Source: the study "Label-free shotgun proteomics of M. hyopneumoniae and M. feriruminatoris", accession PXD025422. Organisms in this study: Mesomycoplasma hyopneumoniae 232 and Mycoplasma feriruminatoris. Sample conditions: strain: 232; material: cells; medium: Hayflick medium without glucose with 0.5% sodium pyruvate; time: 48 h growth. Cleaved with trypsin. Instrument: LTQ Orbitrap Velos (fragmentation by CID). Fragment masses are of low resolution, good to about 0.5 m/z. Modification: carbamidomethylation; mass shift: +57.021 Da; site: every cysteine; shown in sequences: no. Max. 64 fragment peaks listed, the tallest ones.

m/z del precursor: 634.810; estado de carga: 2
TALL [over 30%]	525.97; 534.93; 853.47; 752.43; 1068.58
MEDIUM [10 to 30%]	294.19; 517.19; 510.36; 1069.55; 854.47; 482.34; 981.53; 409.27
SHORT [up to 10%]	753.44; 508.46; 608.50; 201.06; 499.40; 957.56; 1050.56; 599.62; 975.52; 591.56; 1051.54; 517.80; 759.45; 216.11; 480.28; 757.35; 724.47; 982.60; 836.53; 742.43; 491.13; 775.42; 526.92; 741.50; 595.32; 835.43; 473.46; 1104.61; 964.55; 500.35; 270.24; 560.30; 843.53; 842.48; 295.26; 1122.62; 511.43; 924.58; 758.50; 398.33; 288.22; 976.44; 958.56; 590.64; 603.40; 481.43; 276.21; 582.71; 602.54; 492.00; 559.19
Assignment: SLSQTNQTDFK
Probability: 0.99
Modifications: none; Monoisotopic mass: 1267.6044 Da; Cleavages seen: 8 of 10; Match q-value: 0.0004; Protein match: DUF31 domain-containing protein (mhp367, Q600T7); Measured neutral mass: 1267.605 Da; Residues whose order the peaks leave open: S1-L2, N6-Q7
Labelled peaks:
| m/z | ion |
|---|---|
| 525.97 | y(9)-18^2 |
| 534.93 | y(9)^2 |
| 853.47 | y(7) |
| 752.43 | y(6) |
| 1068.58 | y(9) |
| 294.19 | y(2) |
| 517.19 | b(5) |
| 510.36 | y(4) |
| 1069.55 | y(9) isotope |
| 854.47 | y(7) isotope |
| 482.34 | y(8)-18^2 |
| 981.53 | y(8) |
| 409.27 | y(3) |
| 753.44 | y(6) isotope |
| 499.40 | b(5)-18 |
| 957.56 | b(9)-18 |
| 1050.56 | y(9)-18 |
| 975.52 | b(9) |
| 759.45 | b(7) |
| 982.60 | y(8) isotope |
| 836.53 | y(7)-17 |
| 742.43 | b(7)-17 |
| 741.50 | b(7)-18 |
| 835.43 | y(7)-18 |
| 1104.61 | b(10)-18 |
| 964.55 | y(8)-17 |
| 270.24 | b(3)-18 |
| 843.53 | b(8)-17 |
| 842.48 | b(8)-18 |
| 1122.62 | b(10) |
| 511.43 | y(4) isotope |
| 398.33 | b(4)-18 |
| 288.22 | b(3) |
| 976.44 | b(9) isotope |
| 603.40 | a(6) |
| 276.21 | y(2)-18 |